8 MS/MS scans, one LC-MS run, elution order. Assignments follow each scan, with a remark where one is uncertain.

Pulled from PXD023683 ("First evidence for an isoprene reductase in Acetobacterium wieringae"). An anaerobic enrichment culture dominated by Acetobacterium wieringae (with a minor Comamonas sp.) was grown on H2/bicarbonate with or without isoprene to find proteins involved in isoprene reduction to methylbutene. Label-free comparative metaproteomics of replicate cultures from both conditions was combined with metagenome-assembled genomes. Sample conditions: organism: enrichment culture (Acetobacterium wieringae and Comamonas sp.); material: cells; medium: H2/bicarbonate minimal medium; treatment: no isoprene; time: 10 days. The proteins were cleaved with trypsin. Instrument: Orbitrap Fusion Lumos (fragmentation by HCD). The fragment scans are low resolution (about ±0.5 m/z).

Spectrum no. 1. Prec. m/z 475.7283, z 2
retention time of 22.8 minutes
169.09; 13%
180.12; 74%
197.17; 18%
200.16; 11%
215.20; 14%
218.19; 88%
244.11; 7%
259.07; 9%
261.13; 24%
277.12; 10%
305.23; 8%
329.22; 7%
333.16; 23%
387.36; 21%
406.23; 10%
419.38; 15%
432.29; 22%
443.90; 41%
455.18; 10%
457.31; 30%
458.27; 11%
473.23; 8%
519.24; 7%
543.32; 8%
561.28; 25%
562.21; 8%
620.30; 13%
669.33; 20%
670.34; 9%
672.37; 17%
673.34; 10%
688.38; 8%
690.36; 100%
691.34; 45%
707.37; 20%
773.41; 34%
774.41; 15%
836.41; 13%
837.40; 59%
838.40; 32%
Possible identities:
* LM(+15.99)EEVDAK, firm
Chemical formula: C39H67N9O16S
Calculated mass: 949.4426 Da
Backbone bonds with an ion: 6 of 7
Marked peaks: 200.16 is y2-H2O; 218.19 is y2; 244.11 is b2-NH3; 261.13 is b2; 333.16 is y3; 419.38 is y7++; 432.29 is y4; 519.24 is b4; 543.32 is y5-H2O; 561.28 is y5; 562.21 is y5 isotope; 672.37 is y6-H2O; 690.36 is y6; 691.34 is y6 isotope; 837.40 is y7; 838.40 is y7 isotope

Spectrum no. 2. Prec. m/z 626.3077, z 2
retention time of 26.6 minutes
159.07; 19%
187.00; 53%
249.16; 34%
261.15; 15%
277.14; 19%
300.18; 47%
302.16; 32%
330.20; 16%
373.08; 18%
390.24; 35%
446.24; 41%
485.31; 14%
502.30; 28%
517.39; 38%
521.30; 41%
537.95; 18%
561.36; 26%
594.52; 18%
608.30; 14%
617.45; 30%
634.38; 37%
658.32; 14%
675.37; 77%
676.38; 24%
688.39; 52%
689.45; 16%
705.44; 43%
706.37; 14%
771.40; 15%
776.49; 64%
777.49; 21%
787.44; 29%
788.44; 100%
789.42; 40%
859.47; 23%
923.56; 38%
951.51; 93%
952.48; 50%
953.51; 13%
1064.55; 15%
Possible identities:
* LSQM(+15.99)AAIMNEK, firm
Chemical formula: C51H90N14O18S2
Calculated mass: 1250.5999 Da
Backbone bonds with an ion: 6 of 10
Marked peaks: 390.24 is y3; 521.30 is y4; 617.45 is precursor-H2O++; 634.38 is y5; 705.44 is y6; 706.37 is y6 isotope; 776.49 is y7; 777.49 is y7 isotope; 923.56 is y8

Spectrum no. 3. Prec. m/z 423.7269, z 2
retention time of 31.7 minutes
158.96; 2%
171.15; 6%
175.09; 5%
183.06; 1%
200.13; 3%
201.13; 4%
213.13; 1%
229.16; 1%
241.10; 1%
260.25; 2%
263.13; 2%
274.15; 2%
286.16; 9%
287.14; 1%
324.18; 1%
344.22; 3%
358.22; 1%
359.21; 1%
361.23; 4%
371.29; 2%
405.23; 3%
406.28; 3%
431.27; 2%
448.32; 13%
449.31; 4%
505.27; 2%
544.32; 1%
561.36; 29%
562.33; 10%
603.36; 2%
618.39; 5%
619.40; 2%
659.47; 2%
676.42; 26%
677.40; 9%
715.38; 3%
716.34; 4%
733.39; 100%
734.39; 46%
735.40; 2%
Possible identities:
* LGDLSWR, tentative
* IGDLSWR, tentative
Marked peaks (first sequence): 171.15 is b2; 175.09 is y1; 286.16 is b3; 344.22 is y2-NH3; 361.23 is y2; 371.29 is a4; 431.27 is y3-NH3; 448.32 is y3; 449.31 is y3 isotope; 561.36 is y4; 562.33 is y4 isotope; 676.42 is y5; 677.40 is y5 isotope; 715.38 is y6-H2O; 716.34 is y6-NH3; 733.39 is y6; 734.39 is y6 isotope

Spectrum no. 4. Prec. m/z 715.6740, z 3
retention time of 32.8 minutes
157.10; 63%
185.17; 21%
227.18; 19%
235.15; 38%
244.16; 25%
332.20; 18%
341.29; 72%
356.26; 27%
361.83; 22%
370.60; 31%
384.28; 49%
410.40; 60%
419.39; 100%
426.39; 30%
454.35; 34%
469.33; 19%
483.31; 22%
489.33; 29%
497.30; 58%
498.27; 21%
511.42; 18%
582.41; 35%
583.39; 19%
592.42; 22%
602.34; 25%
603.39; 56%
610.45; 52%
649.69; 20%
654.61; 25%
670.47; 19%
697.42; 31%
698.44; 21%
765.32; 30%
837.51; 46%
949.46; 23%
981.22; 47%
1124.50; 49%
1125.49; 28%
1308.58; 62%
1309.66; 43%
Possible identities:
* AIFDDSHYLMDPHTAVANK, good
Chemical formula: C95H141N25O30S
Calculated mass: 2143.9997 Da
Backbone bonds with an ion: 5 of 18
Marked peaks: 157.10 is a2; 185.17 is b2; 244.16 is y2-NH3; 332.20 is y3 or b3; 361.83 is y10+++ or y7-H2O++; 419.39 is y8++; 454.35 is y12+++; 603.39 is y6; 654.61 is y17+++ or b11++; 837.51 is y8; 949.46 is b8; 981.22 is y17++; 1308.58 is b11; 1309.66 is b11 isotope

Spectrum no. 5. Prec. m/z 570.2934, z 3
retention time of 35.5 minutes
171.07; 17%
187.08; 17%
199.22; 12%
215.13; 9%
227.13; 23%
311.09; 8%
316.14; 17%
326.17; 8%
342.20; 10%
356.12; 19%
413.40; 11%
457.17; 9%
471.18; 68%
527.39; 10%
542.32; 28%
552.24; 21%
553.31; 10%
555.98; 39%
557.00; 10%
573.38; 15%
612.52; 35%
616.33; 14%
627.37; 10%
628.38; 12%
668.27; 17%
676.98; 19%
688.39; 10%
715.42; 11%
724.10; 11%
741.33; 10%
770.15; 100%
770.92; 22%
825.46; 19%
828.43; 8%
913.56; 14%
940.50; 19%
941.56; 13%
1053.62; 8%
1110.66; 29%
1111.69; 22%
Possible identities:
* AVGEEIGLDHDLVWR, firm
Chemical formula: C76H117N21O24
Calculated mass: 1707.8580 Da
Backbone bonds with an ion: 10 of 14
Marked peaks: 171.07 is b2; 413.40 is y6++; 471.18 is y7++; 527.39 is y8++; 555.98 is y9++; 573.38 is y4; 612.52 is y10++; 616.33 is b12-H2O++; 676.98 is y11++; 688.39 is y5; 741.33 is y12++; 770.15 is y13++; 825.46 is y6; 940.50 is y7; 941.56 is y7 isotope; 1053.62 is y8; 1110.66 is y9; 1111.69 is y9 isotope

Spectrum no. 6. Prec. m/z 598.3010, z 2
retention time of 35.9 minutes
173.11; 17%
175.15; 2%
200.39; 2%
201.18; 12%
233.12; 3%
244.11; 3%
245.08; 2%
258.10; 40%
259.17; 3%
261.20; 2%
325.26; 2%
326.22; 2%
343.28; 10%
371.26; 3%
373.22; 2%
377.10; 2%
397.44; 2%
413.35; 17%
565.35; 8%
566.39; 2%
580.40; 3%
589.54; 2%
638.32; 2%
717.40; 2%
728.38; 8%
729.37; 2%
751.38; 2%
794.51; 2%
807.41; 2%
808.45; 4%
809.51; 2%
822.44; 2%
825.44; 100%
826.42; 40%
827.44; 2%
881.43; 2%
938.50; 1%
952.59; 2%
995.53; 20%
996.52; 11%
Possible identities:
* SLGLPYGMAMR, firm
Chemical formula: C52H86N14O14S2
Calculated mass: 1194.5889 Da
Backbone bonds with an ion: 6 of 10
Marked peaks: 173.11 is a2; 175.15 is y1; 201.18 is b2; 258.10 is b3; 343.28 is a4; 371.26 is b4; 413.35 is y7++; 565.35 is y5; 566.39 is y5 isotope; 728.38 is y6; 729.37 is y6 isotope; 807.41 is y7-H2O; 808.45 is y7-NH3; 809.51 is y7-NH3 isotope; 825.44 is y7; 826.42 is y7 isotope; 995.53 is y9; 996.52 is y9 isotope

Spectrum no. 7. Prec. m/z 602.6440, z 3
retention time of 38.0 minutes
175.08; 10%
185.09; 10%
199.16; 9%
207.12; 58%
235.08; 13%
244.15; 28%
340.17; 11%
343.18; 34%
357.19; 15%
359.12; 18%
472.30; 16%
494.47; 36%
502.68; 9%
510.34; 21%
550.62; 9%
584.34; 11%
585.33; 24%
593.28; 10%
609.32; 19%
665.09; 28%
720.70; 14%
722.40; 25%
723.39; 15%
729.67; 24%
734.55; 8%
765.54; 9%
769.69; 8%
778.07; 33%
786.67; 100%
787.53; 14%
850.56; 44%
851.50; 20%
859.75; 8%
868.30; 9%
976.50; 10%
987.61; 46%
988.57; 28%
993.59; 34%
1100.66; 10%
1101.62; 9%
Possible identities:
* AYNEDLIHQLVTAYR, firm
Chemical formula: C81H124N22O25
Calculated mass: 1804.9108 Da
Backbone bonds with an ion: 12 of 14
Marked peaks: 175.08 is y1; 207.12 is a2; 235.08 is b2; 494.47 is y8++; 510.34 is y4; 593.28 is b5; 609.32 is y5; 665.09 is y11++; 722.40 is y6; 723.39 is y6 isotope; 729.67 is y12++; 786.67 is y13++; 850.56 is y7; 851.50 is y7 isotope; 868.30 is y14++; 987.61 is y8; 988.57 is y8 isotope; 1100.66 is y9

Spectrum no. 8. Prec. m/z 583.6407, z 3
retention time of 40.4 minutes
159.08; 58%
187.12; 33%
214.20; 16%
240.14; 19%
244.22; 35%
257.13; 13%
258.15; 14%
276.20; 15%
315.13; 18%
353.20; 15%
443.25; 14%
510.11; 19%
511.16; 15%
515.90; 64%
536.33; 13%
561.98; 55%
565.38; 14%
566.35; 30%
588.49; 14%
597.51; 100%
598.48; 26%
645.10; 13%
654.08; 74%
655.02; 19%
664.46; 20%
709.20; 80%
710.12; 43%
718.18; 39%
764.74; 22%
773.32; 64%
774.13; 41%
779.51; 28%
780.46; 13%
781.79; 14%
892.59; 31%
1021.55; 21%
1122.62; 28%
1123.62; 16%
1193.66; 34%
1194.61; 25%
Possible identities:
* DAQQIATEIDKFIEK, firm
Chemical formula: C77H125N19O27
Calculated mass: 1747.8992 Da
Backbone bonds with an ion: 11 of 14
Marked peaks: 159.08 is a2; 187.12 is b2; 258.15 is y2-H2O; 276.20 is y2; 315.13 is b3; 443.25 is b4; 536.33 is y4; 561.98 is y9++; 588.49 is y10-H2O++; 597.51 is y10++; 645.10 is y11-H2O++; 654.08 is y11++; 664.46 is y5; 718.18 is y12++; 779.51 is y6; 780.46 is y6 isotope; 781.79 is y13++; 892.59 is y7; 1021.55 is y8; 1122.62 is y9; 1123.62 is y9 isotope; 1193.66 is y10; 1194.61 is y10 isotope